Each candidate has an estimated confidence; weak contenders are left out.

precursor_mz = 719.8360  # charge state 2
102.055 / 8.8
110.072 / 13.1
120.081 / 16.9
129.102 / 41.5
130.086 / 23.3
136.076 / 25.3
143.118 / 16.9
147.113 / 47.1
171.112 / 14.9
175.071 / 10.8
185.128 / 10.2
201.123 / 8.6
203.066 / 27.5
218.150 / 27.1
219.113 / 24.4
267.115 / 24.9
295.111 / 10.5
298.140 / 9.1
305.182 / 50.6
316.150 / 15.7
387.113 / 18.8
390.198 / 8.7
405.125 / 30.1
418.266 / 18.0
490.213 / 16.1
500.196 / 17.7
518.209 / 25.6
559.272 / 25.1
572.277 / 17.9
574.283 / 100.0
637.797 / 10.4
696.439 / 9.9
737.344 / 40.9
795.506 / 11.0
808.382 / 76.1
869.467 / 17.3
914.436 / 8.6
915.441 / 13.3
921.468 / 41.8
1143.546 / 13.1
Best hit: SDSDLIAYPSNEK
Reliability: near certain
Mods: none | Chemical formula: C61H95N15O25 | Intensity explained: 63% | Bonds covered: 8 of 12 | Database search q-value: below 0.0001 | Organism: Homo sapiens | Precursor neutral mass: 1437.657 Da | Residues the ladder does not order: S1-D2, S3-D4, P9-S10, N11-E12
Explained peaks: 147.113: y(1), 390.198: y(3), 574.283: y(5), 737.344: y(6), 808.382: y(7), 921.468: y(8), 203.066: b(2), 405.125: b(4), 518.209: b(5), 129.102: y(1)-18, 130.086: y(1)-17, 387.113: b(4)-18, 500.196: b(5)-18, 175.071: a(2), 490.213: a(5), 185.128: internal-IA, 298.140: internal-SDL-18, 316.150: internal-SDL, 102.055: Imm-E, 136.076: Imm-Y

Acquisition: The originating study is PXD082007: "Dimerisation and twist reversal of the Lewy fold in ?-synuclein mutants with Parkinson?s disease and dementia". Organism of origin: Homo sapiens. Sample details: material: brain; extract: sarkosyl-insoluble fraction; clinical group: Parkinson's disease; method: label-free LC-MS/MS, Q Exactive Plus. The sample was digested using trypsin. Spectra were acquired by HCD fragmentation.